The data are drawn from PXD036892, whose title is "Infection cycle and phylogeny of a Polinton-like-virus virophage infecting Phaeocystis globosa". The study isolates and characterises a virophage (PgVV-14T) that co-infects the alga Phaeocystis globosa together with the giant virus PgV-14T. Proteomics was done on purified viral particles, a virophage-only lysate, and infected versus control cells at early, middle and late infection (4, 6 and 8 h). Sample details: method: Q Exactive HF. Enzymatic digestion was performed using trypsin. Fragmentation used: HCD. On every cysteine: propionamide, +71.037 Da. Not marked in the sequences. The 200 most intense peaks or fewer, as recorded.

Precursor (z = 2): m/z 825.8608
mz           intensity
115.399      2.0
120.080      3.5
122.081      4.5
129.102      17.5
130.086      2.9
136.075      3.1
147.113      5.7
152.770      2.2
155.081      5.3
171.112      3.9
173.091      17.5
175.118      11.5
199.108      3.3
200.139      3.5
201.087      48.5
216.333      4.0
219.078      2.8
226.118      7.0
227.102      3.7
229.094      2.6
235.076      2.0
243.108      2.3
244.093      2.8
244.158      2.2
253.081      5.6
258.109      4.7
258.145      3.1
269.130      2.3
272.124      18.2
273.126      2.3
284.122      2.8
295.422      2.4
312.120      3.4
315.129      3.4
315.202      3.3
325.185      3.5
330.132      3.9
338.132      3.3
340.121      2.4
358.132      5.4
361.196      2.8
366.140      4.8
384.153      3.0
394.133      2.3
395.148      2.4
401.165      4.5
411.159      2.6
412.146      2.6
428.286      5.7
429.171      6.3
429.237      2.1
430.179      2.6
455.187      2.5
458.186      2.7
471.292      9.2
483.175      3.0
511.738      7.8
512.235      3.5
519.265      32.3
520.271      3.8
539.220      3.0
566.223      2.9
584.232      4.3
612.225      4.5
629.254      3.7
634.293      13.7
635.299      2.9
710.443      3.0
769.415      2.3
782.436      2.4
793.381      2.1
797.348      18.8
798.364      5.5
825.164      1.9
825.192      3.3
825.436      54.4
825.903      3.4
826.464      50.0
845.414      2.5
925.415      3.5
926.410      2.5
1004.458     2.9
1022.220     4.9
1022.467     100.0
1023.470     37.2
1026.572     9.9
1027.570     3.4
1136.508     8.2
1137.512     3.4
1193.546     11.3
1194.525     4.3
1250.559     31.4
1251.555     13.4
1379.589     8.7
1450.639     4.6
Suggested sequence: AEAEGGNPQYDGTWR
Confidence: 99%
Molecular formula: C70H99N21O26
Calculated monoisotopic mass: 1649.7070 Da
Precursor mass error: +0.0 ppm
Source protein: glutamate--tRNA ligase (PANT1444_LOCUS14954, A0A7S0EZM0)
Position in protein: 137-151
Marked peaks: immonium Y (136.075) | a2 (173.091) | y1 (175.118) | b2 (201.087) | internal-PQ (226.118) | internal-GGN (229.094) | internal-EGG (244.093) | internal-AEG (258.109) | b3 (272.124) | b3 M+1 (273.126) | internal-EAE-H2O (312.120) | internal-AEGG (315.129) | internal-EAE (330.132) | internal-EGGN (358.132) | y2 (361.196) | b4 (401.165) | b5 (458.186) | y8^2 (511.738) | y8^2 M+1 (512.235) | y4 (519.265) | y4 M+1 (520.271) | b7-NH3 (612.225) | b7 (629.254) | y5 (634.293) | y5 M+1 (635.299) | y6 (797.348) | y7 (925.415) | y7 M+1 (926.410) | y8-H2O (1004.458) | y8 (1022.467) | y8 M+1 (1023.470) | y9 (1136.508) | y9 M+1 (1137.512) | y10 (1193.546) | y11 (1250.559) | y11 M+1 (1251.555) | y12 (1379.589) | y13 (1450.639)